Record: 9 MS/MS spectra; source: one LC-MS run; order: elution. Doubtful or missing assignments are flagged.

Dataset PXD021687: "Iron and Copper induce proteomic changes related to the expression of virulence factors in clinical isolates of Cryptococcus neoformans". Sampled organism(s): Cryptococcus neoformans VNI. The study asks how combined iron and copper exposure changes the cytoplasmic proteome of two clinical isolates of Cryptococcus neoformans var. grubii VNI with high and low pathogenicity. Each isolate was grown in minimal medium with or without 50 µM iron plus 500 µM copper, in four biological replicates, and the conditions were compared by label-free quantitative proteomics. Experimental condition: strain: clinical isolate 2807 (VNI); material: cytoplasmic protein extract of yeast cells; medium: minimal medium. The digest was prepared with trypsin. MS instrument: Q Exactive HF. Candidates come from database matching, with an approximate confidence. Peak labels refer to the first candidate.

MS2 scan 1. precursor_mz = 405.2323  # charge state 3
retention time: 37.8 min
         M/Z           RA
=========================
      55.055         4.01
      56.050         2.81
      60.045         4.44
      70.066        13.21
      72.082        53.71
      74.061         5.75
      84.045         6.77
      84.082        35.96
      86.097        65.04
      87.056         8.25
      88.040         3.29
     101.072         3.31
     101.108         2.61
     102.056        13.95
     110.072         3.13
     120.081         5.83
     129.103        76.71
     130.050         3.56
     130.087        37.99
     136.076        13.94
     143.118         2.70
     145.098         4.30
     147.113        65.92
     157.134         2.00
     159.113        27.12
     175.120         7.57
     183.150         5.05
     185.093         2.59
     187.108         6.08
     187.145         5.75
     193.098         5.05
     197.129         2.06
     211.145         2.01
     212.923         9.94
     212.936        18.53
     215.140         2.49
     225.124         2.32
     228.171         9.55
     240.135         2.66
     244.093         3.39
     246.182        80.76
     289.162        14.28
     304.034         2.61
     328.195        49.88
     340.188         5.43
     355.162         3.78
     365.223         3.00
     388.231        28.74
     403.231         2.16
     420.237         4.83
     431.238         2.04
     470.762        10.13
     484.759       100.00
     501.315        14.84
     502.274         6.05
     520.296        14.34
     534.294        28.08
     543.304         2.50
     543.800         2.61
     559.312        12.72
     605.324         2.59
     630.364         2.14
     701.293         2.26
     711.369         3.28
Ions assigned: none
Assignment: none found

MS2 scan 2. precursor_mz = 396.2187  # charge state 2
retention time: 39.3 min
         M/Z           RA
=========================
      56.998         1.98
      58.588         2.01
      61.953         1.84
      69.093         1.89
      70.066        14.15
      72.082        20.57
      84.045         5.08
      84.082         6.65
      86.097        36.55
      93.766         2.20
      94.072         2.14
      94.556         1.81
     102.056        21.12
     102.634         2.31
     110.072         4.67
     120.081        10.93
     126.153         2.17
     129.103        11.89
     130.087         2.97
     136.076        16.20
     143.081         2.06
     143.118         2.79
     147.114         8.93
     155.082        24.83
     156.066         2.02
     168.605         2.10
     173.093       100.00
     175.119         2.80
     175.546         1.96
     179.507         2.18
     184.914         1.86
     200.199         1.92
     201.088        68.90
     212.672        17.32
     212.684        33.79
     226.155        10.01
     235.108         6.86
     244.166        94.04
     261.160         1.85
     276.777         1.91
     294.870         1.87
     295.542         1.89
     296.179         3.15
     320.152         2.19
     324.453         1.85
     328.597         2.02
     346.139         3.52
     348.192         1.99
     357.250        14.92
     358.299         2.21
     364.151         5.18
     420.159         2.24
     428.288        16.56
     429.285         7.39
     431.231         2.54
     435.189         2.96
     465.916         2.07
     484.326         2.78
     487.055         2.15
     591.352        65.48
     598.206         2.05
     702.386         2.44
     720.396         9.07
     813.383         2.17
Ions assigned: none
Assignment: unidentified

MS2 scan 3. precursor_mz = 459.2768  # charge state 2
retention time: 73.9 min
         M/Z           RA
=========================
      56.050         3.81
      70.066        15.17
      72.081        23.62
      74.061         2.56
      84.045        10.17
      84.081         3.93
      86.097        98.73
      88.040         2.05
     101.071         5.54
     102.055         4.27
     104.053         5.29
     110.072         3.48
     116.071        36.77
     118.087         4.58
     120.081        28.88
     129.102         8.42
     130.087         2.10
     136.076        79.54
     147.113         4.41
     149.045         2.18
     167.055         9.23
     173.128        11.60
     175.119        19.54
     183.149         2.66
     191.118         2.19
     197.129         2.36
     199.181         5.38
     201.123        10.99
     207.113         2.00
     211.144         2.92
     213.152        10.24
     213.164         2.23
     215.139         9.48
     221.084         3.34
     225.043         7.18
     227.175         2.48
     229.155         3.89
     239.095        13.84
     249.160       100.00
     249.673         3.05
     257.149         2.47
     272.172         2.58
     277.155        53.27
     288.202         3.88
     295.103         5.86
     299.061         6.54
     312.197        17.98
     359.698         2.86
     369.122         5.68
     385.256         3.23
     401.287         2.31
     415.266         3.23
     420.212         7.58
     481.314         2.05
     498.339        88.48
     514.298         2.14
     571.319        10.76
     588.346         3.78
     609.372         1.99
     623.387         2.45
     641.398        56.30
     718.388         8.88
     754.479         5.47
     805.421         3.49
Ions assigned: none
Assignment: not identified
Part of the spectrum fits: LSFGELPR, 2+, precursor 459.76. Ions: 175.119 (y1) | 201.123 (b2) | 272.172 (y2) | 385.256 (y3) | 514.298 (y4) | 571.319 (y5) | 718.388 (y6) | 805.421 (y7)

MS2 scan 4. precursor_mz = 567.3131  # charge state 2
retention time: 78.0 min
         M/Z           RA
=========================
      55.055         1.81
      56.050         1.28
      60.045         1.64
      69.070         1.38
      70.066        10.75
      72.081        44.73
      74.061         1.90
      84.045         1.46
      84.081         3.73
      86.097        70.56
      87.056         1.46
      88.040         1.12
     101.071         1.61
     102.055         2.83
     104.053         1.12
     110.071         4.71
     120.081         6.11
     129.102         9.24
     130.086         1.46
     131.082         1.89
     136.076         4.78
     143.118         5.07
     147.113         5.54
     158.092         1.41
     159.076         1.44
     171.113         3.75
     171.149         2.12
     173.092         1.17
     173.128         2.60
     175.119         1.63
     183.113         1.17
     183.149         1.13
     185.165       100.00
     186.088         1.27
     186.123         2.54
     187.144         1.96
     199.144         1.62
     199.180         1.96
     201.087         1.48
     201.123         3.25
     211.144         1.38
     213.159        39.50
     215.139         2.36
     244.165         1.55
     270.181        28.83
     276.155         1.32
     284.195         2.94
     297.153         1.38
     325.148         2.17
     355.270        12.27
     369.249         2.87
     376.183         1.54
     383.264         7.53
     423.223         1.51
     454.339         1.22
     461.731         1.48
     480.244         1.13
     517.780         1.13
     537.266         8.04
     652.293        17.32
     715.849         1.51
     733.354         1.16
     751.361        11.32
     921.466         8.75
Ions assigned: none
Assignment: unidentified

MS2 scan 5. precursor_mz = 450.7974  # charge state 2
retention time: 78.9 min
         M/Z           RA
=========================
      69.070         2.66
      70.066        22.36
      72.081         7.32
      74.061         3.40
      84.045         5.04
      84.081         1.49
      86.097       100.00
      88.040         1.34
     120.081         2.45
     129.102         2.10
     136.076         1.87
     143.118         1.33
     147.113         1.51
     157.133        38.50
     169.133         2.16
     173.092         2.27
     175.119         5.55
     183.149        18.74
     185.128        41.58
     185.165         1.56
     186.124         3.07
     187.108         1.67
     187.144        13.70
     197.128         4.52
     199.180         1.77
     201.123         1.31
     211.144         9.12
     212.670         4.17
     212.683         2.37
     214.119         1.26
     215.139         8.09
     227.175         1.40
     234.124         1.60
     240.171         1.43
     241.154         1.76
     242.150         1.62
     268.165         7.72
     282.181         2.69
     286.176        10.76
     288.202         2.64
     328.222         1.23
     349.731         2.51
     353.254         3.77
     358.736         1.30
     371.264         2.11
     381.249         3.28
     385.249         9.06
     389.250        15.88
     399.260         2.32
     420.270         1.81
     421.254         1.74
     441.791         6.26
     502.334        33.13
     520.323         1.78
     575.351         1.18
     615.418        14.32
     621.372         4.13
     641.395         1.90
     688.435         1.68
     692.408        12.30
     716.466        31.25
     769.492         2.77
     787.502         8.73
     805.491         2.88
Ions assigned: 175.119 (y1 +R) | 288.202 (y2 +L) | 389.250 (y3 +T) | 502.334 (y4 +L) | 615.418 (y5 +L) | 716.466 (y6 +T) | 358.736 (y6(2+)) | 787.502 (y7 +A) | 185.128 (b2 +IA) | 286.176 (b3 +T) | 399.260 (b4 +L) | 349.731 (y6-H2O(2+)) | 769.492 (y7-H2O) | 385.249 (y7-H2O(2+)) | 268.165 (b3-H2O) | 381.249 (b4-H2O) | 157.133 (a2) | 371.264 (a4) | 441.791 (precursor-H2O(2+)) | 173.092 (int(AT)) | 187.144 (int(TL-CO)) | 197.128 (int(TL-H2O)) | 199.180 (int(LL-CO)) | 215.139 (int(TL)) | 227.175 (int(LL)) | 328.222 (int(TLL)) | 74.061 (T immonium) | 86.097 (L/I immonium)
Assignment: IATLLTLR
Conf.: 98%
Precursor mass error: -0.2 ppm

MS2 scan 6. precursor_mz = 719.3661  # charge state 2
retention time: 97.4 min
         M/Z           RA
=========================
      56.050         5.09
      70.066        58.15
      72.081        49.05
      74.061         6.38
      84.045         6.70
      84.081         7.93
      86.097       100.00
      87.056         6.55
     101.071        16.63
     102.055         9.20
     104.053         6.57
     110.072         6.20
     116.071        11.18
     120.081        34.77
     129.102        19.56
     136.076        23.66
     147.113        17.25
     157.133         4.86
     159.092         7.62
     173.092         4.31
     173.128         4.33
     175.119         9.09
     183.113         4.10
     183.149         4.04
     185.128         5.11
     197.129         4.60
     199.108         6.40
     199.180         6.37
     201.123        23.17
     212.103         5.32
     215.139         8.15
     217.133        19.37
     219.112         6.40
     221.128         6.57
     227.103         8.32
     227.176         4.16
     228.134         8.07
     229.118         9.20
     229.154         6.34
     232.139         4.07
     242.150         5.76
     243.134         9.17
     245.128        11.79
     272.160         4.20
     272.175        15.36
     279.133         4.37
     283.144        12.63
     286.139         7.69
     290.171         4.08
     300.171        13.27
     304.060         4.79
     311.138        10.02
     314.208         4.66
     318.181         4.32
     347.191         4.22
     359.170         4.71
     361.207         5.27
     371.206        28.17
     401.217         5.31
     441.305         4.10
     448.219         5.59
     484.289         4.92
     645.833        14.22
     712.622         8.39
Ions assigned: none
Assignment: no reliable match

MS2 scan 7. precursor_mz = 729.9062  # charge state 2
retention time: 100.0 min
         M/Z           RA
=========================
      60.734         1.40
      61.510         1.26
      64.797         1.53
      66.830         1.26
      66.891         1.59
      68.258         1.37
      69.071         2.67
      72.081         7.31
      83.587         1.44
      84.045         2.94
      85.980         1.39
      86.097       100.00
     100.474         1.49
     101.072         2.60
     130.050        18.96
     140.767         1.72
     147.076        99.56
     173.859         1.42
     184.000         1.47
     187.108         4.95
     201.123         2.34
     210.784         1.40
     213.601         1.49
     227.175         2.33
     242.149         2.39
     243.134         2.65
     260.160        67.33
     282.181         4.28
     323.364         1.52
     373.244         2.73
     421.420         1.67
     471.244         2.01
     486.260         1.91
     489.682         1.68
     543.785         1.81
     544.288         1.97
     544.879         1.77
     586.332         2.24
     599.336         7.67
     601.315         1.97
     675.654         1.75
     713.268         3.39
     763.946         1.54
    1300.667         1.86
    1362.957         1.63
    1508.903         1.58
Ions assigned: none
Assignment: unassigned

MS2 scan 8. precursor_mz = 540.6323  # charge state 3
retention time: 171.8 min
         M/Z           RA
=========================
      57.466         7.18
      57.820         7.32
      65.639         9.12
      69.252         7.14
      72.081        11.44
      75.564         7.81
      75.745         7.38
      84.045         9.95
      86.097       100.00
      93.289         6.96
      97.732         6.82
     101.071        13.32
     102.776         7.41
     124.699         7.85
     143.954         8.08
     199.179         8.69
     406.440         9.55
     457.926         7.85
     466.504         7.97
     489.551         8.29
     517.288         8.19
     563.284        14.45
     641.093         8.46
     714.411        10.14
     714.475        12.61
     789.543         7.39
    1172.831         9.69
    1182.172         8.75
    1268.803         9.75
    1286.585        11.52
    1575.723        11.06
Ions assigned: none
Assignment: no reliable match

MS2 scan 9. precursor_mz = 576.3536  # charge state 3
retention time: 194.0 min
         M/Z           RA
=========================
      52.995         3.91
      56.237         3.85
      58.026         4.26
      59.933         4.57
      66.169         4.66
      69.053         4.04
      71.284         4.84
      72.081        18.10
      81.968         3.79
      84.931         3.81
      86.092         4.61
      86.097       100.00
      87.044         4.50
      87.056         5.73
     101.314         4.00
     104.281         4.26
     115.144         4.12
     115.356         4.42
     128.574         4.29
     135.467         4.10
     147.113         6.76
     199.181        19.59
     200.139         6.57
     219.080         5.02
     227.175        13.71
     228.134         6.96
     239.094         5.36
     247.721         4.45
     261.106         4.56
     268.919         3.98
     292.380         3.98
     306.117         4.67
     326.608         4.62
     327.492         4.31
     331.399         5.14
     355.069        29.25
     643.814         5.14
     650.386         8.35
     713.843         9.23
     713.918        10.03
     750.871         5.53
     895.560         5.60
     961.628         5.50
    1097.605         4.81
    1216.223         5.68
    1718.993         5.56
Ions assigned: none
Assignment: not identified